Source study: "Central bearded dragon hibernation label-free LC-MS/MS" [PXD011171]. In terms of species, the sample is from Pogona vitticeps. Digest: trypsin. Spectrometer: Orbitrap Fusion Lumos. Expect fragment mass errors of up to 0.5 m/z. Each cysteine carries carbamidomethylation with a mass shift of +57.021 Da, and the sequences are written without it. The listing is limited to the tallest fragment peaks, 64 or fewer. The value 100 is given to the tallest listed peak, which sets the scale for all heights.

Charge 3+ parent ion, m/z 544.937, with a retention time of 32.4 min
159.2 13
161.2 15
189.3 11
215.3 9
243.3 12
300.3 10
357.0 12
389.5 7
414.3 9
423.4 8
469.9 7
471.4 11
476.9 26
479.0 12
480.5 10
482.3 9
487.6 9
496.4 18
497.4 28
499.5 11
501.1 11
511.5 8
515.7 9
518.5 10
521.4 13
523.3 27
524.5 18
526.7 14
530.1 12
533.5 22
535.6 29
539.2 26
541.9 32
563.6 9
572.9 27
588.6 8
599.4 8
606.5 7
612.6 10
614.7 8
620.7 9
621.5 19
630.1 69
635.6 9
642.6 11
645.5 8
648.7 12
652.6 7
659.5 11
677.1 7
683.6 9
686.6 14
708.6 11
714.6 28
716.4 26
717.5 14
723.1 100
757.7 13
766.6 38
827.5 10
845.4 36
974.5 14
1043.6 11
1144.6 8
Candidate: TSWNTSEDSKPRPK
Probability correct: 99%
PTMs: none
Theoretical neutral mass: 1631.7903 Da
Share of listed intensity explained: 38%
Backbone bonds with an ion: 8 of 13
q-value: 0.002
From protein: Ankyrin-3 isoform X1 (ANK3, A0ABM5G0R0)
Location: 4306-4319
Neutral mass: 1631.789 Da
Order not fixed by the main ion series: D8-K10, P11-K14
Fragment annotation: 159.2 imm. W; 161.2 a2; 357.0 y6++ or b3-H2O; 414.3 y7++; 469.9 y8-H2O++; 479.0 y8++; 497.4 y4; 511.5 y13+++; 539.2 p-H2O+++; 572.9 y10++; 630.1 y11++; 677.1 b6; 723.1 y12++; 766.6 y13++; 827.5 y7; 1043.6 y9; 1144.6 y10